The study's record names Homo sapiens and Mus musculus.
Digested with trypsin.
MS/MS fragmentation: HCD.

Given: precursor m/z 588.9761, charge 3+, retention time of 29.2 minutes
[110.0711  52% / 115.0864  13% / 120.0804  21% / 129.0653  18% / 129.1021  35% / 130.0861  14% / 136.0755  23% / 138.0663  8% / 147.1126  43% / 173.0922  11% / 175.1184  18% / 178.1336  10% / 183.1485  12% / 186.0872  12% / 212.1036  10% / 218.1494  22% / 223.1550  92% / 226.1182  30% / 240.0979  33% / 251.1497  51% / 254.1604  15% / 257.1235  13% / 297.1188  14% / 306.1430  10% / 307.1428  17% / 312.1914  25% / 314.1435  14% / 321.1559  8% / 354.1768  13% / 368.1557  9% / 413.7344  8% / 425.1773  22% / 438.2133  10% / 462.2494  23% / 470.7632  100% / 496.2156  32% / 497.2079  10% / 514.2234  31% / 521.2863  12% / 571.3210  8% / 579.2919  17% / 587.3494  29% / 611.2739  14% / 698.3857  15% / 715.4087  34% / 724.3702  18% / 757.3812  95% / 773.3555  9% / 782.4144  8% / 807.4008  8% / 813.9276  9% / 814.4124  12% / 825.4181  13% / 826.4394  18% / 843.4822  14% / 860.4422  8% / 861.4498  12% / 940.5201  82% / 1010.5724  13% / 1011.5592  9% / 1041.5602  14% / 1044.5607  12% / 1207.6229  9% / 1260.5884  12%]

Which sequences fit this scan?
1. EQGQAPITPQQGQALAK (confidence 99%)

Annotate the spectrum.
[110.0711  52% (unassigned) / 115.0864  13% (unassigned) / 120.0804  21% (unassigned) / 129.0653  18% (unassigned) / 129.1021  35% (y(1)-H2O) / 130.0861  14% (y(1)-NH3) / 136.0755  23% (unassigned) / 138.0663  8% (unassigned) / 147.1126  43% (y(1)) / 173.0922  11% (unassigned) / 175.1184  18% (unassigned) / 178.1336  10% (unassigned) / 183.1485  12% (unassigned) / 186.0872  12% (QG internal) / 212.1036  10% (unassigned) / 218.1494  22% (y(2)) / 223.1550  92% (unassigned) / 226.1182  30% (PQ internal) / 240.0979  33% (b(2)-H2O) / 251.1497  51% (unassigned) / 254.1604  15% (unassigned) / 257.1235  13% (QQ internal) / 297.1188  14% (b(3)-H2O) / 306.1430  10% (unassigned) / 307.1428  17% (unassigned) / 312.1914  25% (PIT internal) / 314.1435  14% (QGQ internal) / 321.1559  8% (unassigned) / 354.1768  13% (PQQ internal) / 368.1557  9% (unassigned) / 413.7344  8% (unassigned) / 425.1773  22% (b(4)-H2O) / 438.2133  10% (unassigned) / 462.2494  23% (y(9)-NH3 2+) / 470.7632  100% (y(9) 2+) / 496.2156  32% (b(5)-H2O) / 497.2079  10% (unassigned) / 514.2234  31% (b(5)) / 521.2863  12% (y(10) 2+) / 571.3210  8% (unassigned) / 579.2919  17% (unassigned) / 587.3494  29% (y(6)) / 611.2739  14% (b(6)) / 698.3857  15% (y(7)-NH3) / 715.4087  34% (y(7)) / 724.3702  18% (unassigned) / 757.3812  95% (unassigned) / 773.3555  9% (unassigned) / 782.4144  8% (unassigned) / 807.4008  8% (b(8)-H2O) / 813.9276  9% (unassigned) / 814.4124  12% (unassigned) / 825.4181  13% (unassigned) / 826.4394  18% (y(8)-NH3) / 843.4822  14% (unassigned) / 860.4422  8% (unassigned) / 861.4498  12% (unassigned) / 940.5201  82% (y(9)) / 1010.5724  13% (unassigned) / 1011.5592  9% (unassigned) / 1041.5602  14% (y(10)) / 1044.5607  12% (unassigned) / 1207.6229  9% (unassigned) / 1260.5884  12% (unassigned)]